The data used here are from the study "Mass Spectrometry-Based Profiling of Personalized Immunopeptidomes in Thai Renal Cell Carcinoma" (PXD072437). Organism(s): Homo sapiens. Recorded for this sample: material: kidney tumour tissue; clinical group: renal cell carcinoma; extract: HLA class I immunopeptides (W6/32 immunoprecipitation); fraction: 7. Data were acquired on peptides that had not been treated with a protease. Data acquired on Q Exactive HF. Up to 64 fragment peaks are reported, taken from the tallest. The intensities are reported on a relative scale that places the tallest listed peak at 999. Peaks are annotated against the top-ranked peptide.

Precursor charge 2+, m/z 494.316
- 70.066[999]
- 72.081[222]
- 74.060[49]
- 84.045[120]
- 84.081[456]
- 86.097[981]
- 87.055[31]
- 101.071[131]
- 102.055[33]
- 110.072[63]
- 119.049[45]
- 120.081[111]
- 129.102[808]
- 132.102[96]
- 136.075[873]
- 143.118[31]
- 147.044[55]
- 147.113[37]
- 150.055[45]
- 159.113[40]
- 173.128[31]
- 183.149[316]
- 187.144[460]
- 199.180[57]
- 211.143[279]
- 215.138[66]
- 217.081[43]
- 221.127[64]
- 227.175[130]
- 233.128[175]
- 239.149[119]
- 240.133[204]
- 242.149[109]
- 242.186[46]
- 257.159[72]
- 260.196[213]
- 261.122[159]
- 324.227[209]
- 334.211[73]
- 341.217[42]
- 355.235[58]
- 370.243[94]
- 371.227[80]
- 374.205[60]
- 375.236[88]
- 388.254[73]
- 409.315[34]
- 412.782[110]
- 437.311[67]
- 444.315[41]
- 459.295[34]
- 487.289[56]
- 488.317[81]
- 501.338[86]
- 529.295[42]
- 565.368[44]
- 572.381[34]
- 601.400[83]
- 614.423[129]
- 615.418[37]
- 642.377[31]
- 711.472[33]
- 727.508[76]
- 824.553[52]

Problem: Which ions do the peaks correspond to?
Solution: 132.10 (y1); 260.20 (y2); 388.25 (y3); 501.34 (y4); 614.42 (y5); 727.51 (y6); 824.55 (y7); 412.78 (y7^2); 261.12 (b2); 374.21 (b3); 487.29 (b4); 242.19 (y2-H2O); 370.24 (y3-H2O); 371.23 (y3-NH3); 233.13 (a2); 459.30 (a4); 183.15 (internal PL-CO); 199.18 (internal LL-CO); 211.14 (internal PL); 227.18 (internal LL); 242.15 (internal LQ); 257.16 (internal QK); 324.23 (internal PLL); 355.24 (internal LLQ); 437.31 (internal PLLL); 565.37 (internal PLLLQ); 70.07 (P immonium); 84.05 (Q-NH3 immonium); 84.08 (K-NH3 immonium); 86.10 (L/I immonium); 101.07 (Q immonium); 136.08 (Y immonium)

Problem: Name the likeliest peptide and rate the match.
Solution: YPLLLQKI
Probability: 99%
Other possibilities: none in contention